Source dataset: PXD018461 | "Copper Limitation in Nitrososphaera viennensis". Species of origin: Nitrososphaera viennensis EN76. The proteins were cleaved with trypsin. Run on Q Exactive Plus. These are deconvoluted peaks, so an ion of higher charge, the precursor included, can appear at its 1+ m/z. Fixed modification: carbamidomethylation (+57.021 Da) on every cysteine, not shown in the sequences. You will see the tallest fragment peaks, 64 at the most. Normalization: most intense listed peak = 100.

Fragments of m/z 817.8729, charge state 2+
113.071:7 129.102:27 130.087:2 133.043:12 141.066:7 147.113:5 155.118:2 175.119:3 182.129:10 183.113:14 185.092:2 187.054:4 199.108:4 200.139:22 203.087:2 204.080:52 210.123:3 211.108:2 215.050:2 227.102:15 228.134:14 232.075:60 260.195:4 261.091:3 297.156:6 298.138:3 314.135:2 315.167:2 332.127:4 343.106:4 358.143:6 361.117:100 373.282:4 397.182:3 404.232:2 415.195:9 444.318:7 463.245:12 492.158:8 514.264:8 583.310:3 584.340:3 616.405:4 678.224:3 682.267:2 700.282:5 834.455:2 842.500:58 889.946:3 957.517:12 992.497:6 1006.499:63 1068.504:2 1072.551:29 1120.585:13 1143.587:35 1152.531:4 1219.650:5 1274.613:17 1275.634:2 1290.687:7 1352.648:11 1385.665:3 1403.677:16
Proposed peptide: CAEMADDPETAALLK (confidence 99%)
Elemental formula: C67H111N17O26S2 | Monoisotopic mass: 1633.7328 Da | Error: -0.9 ppm | Intensity explained: 64% | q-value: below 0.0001 | Protein: Putative Ferritin superfamily protein (NVIE_011780, A0A060HPF4) | Protein positions: 100-114
Assignments: y1 (147.113); y2 (260.195); y3 (373.282); y4 (444.318); y6 (616.405); y8 (842.500); y9 (957.517); y10 (1072.551); y11 (1143.587); y12 (1274.613); y13 (1403.677); b2 (232.075); b3 (361.117); b4 (492.158); b6 (678.224); y1-H2O (129.102); y1-NH3 (130.087); y13-H2O (1385.665); b3-H2O (343.106); a1 (133.043); a2 (204.080); int. PE-CO (199.108); int. MA (203.087); int. PE (227.102); int. EM (261.091); int. AEM (332.127); int. PETAAL (583.310)